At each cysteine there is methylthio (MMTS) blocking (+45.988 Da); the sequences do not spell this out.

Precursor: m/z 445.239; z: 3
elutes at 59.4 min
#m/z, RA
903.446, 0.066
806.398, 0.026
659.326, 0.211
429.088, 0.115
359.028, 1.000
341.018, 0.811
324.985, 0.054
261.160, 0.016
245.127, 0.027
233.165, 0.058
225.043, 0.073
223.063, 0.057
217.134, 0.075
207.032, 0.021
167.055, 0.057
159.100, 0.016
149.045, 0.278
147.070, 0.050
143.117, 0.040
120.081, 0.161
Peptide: FLGIPFPSHYR
Confidence: highly likely
Formula: C66H92N16O14
Theoretical neutral mass: 1332.6979 Da
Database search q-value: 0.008
Measured neutral mass: 1332.695 Da
Marked peaks: 659.33 [y5] | 806.40 [y6] | 903.45 [y7] | 261.16 [b2] | 233.17 [a2] | 120.08 [imm(F)]

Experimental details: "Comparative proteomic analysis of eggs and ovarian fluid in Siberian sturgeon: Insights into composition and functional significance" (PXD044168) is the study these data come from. The sample was obtained from Acipenser baerii. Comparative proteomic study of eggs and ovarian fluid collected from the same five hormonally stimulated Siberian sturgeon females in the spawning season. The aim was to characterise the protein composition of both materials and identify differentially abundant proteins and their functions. Egg proteins extracted in urea/CHAPS lysis buffer; FASP digestion with TCEP/MMTS and trypsin; Evosep One 88 min gradient on C18 AQ column; Orbitrap Exploris 480 data-dependent acquisition, top 40, HCD NCE 30%. The enzyme used for digestion was trypsin. The instrument used was Orbitrap Exploris 480.